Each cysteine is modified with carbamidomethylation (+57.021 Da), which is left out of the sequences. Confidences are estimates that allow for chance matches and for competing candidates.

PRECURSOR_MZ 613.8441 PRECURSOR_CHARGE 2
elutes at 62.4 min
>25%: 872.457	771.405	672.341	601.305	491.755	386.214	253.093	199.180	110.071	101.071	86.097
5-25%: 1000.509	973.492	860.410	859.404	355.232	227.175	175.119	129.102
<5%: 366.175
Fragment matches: 175.119 y1 +R, 386.214 y3 +PN, 601.305 y5 +SQ, 672.341 y6 +A, 771.405 y7 +V, 872.457 y8 +T, 1000.509 y9 +Q, 227.175 b2 +LL, 355.232 b3 +Q, 491.755 y9-H2O²⁺, 199.180 a2, 86.097 imm L/I, 101.071 imm Q
What it could be: {"LLQTVASQPNR": "firm, 99%"}
Chemical formula: C52H91N17O17; Monoisotopic mass: 1225.6779 Da; Precursor error: -3.5 ppm; Explained intensity: 75%; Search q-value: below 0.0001; Precursor neutral mass: 1225.674 Da

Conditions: Derived from Pseudomonas putida KT2440. Experimental condition: strain: PaW85 (KT2440 isogenic); material: whole cells; genotype: rluA deletion; medium: M9 glucose + casamino acids; time: mid-log phase. The proteins underwent trypsin digestion. MS instrument: LTQ Orbitrap XL.